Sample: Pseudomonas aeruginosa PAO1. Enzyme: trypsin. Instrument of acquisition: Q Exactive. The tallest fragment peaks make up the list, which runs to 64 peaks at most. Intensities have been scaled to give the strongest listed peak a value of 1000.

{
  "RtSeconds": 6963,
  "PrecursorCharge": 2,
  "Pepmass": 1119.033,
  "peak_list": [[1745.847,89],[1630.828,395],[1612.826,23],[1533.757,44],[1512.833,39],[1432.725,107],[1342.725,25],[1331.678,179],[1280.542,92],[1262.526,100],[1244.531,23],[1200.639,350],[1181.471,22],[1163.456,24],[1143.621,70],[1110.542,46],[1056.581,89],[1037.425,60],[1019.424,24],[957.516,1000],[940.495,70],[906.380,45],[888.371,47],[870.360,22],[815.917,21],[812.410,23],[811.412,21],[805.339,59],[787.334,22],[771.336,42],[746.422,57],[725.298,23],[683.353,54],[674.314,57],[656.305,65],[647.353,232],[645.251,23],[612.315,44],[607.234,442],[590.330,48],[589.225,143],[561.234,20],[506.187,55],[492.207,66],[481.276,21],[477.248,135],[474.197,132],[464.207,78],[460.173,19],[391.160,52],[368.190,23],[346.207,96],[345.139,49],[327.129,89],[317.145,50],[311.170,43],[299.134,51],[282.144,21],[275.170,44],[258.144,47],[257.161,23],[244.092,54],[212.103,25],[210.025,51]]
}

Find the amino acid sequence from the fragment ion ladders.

Precursor: m/z 1119.033; charge: 2+; neutral mass: 2236.051 Da.

Stepping through the y ions from the C-terminus, beginning from water plus a proton (19.018):
y2 275.170: +256.152 = a gap that fits K + Q (order open)
y3 346.207: +71.037 = A
y4 477.248: +131.041 = M
y5 590.330: +113.082 = L/I
y6 647.353: +57.023 = G
y7 746.422: +99.069 = V
y9 957.516: +211.094 = a gap that fits N + P (order open)
y10 1056.581: +99.065 = V
y11 1143.621: +87.040 = S
y12 1200.639: +57.018 = G
y13 1331.678: +131.039 = M
y14 1432.725: +101.047 = T
y15 1533.757: +101.032 = T
y16 1630.828: +97.071 = P
y17 1745.847: +115.019 = D
Between the last y ion and the whole peptide (MH+): 491.21 = residues not identified by this step

b-ion ladder, read starting at the N-terminus, from a single proton (1.007):
b 345.139: +344.132 = residues not identified by this step
b 492.207: +147.068 = F
b 607.234: +115.027 = D
b 805.339: +198.105 = a gap that fits P + T (order open)
b 906.380: +101.041 = T
b 1037.425: +131.045 = M
b 1181.471: +144.046 = a gap that fits G + S (order open)
b 1280.542: +99.071 = V

Combined: <gap 344.132>FDPTTMGSV<gap 211.094>VGLMA<gap 256.152>. These steps give only the mass of each gap. I and L are not distinguished.

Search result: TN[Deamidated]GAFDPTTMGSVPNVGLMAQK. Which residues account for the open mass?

- TN[Deamidated]GA: calculated 344.133, observed 344.132
- PN: calculated 211.096, observed 211.094
- QK: calculated 256.154, observed 256.152
Total: 2236.050 Da calculated, 2236.051 Da from the precursor.

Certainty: good, 95%
Labelled peaks: 275.170 y2, 346.207 y3, 477.248 y4, 590.330 y5, 647.353 y6, 746.422 y7, 957.516 y9, 1056.581 y10, 1143.621 y11, 1200.639 y12, 1331.678 y13, 1432.725 y14, 1533.757 y15, 1630.828 y16, 815.917 y16++, 1745.847 y17, 345.139 b4, 492.207 b5, 607.234 b6, 805.339 b8, 906.380 b9, 1037.425 b10, 1181.471 b12, 1280.542 b13, 257.161 y2-H2O, 258.144 y2-NH3, 940.495 y9-NH3, 1612.826 y16-H2O, 327.129 b4-H2O, 474.197 b5-H2O, 589.225 b6-H2O, 888.371 b9-H2O, 1163.456 b12-H2O, 1262.526 b13-H2O, 317.145 a4, 212.103 int. PN, 244.092 int. N[Deamidated]GA, 311.170 int. VPN, 368.190 int. PNVG, 391.160 int. N[Deamidated]GAF, 481.276 int. PNVGL, 612.315 int. PNVGLM